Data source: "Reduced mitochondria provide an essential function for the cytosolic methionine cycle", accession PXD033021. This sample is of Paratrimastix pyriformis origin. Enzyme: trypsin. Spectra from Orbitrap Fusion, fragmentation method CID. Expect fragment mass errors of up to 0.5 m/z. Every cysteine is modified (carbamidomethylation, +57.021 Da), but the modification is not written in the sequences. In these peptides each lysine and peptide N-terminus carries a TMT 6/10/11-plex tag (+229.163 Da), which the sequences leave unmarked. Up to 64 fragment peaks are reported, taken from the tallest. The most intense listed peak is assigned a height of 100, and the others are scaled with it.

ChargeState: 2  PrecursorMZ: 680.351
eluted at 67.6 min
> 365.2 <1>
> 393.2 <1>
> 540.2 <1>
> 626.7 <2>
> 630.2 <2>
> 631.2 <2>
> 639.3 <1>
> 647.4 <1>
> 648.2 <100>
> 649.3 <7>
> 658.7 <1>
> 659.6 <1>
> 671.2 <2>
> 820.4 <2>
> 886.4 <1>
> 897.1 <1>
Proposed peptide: YM[Oxidation]PSGIAYGR, probability 0.60
Measured neutral mass: 1358.687 Da
Ion assignments: y8 at 820.4